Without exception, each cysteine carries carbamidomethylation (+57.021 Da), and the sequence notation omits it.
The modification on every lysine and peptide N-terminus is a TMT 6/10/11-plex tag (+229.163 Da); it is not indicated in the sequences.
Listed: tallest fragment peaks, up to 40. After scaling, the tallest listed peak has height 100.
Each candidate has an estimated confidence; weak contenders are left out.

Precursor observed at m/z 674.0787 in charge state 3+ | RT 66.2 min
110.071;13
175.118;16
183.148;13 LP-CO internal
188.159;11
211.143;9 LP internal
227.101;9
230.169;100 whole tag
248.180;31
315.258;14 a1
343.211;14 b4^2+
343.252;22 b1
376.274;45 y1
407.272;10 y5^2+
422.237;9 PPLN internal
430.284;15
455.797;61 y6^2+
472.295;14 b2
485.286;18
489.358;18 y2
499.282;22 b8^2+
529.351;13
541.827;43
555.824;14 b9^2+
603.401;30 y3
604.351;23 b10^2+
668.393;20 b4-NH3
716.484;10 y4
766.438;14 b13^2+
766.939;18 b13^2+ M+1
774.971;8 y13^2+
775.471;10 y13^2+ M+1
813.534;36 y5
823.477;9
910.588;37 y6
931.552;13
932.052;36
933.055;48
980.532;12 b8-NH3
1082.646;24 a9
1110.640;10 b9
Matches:
  IEGRPGASLPPLNLK (very strong, 99%)
Modifications: only the fixed ones
Elemental formula: C86[13C]8H160N22[15N]2O24
Calculated mass: 2019.2246 Da
Intensity explained: 69%
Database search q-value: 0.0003
Observed mass: 2019.214 Da
Order not fixed by the main ion series: G3-R4, P5-S8

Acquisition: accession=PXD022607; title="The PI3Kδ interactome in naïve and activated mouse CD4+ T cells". Organism(s): Mus musculus. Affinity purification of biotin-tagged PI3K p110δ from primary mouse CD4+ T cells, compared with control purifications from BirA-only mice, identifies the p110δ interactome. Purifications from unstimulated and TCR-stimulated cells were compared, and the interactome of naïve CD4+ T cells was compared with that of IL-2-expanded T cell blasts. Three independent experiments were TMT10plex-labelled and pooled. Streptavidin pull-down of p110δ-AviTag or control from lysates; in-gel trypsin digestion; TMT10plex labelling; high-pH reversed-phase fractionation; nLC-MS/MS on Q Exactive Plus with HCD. Experimental condition: material: CD4+ T cell blasts; extract: streptavidin affinity purification; mixed: p110δ-AviTag vs control pull-down, unstimulated vs TCR-stimulated. Digested with trypsin. Instrument used: Q Exactive Plus. Fragmentation used: HCD.